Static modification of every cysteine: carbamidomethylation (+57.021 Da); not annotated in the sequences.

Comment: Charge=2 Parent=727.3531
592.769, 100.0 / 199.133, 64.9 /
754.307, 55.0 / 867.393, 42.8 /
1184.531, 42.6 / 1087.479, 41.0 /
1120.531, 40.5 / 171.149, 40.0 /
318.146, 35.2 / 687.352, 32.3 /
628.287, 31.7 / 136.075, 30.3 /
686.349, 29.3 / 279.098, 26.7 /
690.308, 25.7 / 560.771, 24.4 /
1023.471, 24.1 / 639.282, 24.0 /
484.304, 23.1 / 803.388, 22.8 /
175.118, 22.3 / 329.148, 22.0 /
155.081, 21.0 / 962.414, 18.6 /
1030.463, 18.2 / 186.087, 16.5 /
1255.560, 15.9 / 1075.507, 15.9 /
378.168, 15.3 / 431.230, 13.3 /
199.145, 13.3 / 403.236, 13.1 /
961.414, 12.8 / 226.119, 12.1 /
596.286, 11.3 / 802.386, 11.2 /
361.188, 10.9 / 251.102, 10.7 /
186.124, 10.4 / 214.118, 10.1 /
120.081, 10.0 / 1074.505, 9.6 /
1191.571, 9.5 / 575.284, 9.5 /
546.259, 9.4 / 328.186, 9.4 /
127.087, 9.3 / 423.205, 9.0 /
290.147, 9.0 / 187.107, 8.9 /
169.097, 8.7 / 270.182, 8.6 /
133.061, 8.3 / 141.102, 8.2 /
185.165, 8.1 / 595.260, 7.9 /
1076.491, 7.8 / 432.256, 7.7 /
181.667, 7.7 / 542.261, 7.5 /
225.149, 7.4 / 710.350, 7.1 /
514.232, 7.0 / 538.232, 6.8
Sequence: VVAPGYIDTDM[Oxidation]TR
Confidence: 99%
PTMs: oxidation on M11
Mass error: -0.2 ppm
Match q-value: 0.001
Protein's organism: Mycobacterium tuberculosis
Precursor neutral mass: 1452.692 Da
Order taken from the database: M11-T12
Ion assignments: int PG-CO (127.087); Imm-Y (136.075); int AP-CO (141.102); int PG (155.081); int AP (169.097); a2 (171.149); y1 (175.118); b2 (199.145); int APG (226.119); b3 (270.182); int PGY (318.146); y3 (423.205); int PGYI (431.230); y4 (538.232); int PGYID (546.259); y10-CH4SO(2+) (560.771); y5-CH4SO (575.284); y10(2+) (592.769); y11-CH4SO(2+) (596.286); y11(2+) (628.287); y5 (639.282); y6-CH4SO (690.308); y6 (754.307); y7 (867.393); y8 (1030.463); y9 (1087.479); y10-CH4SO (1120.531); y10 (1184.531); y11-CH4SO (1191.571); y11 (1255.560)

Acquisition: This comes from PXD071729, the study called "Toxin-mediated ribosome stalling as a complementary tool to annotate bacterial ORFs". The sample under study is from Mycobacterium tuberculosis H37Rv. The proteins underwent trypsin digestion. Measurements were performed with Orbitrap Eclipse as the instrument.